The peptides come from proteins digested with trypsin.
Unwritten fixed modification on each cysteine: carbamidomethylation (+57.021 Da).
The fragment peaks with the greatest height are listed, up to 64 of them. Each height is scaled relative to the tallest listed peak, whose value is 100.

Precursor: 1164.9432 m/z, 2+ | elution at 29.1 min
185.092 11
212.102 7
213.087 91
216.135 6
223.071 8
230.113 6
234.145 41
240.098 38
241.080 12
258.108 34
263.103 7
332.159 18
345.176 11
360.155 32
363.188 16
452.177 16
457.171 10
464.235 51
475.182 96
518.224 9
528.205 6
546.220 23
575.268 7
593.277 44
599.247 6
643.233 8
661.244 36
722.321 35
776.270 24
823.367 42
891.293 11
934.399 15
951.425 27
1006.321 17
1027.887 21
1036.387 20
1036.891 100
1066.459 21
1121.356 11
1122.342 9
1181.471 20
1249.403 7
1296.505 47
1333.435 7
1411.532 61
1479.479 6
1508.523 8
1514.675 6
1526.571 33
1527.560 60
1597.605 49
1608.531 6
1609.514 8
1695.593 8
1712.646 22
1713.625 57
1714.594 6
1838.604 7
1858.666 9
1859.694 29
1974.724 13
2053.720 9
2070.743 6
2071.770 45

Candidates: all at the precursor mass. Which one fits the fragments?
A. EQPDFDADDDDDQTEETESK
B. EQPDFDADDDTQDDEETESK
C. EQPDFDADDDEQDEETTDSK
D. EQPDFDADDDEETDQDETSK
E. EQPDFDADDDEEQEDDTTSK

EQPDFDADDDDDQTEETESK, labeled A. The number of matched b and y ions is 18 for A, 16 for B, 12 for C, 13 for D and 12 for E.

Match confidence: 99%
Identified fragments: int. PDFD at 475.182, int. PD at 213.087, y12 at 1411.532, y4 at 464.235, y14 at 1597.605, y11 at 1296.505, y18 at 2071.770, y5 at 593.277, y7 at 823.367, y2 at 234.145, b2-H2O at 240.098, int. PDFDAD at 661.244, y6 at 722.321, b2 at 258.108, y13 at 1526.571, int. PDF at 360.155, y16 at 1859.694, y8 at 951.425, int. PDFDA at 546.220, y9 at 1066.459, y10 at 1181.471, y18²⁺ at 1036.387, b4-H2O at 452.177, y3 at 363.188, y8-NH3 at 934.399, y17 at 1974.724, b2-NH3 at 241.080, int. PD-CO at 185.092, y3-H2O at 345.176, y15-NH3 at 1695.593, int. DF at 263.103, y5-H2O at 575.268, y2-H2O at 216.135, a2 at 230.113, b5-H2O at 599.247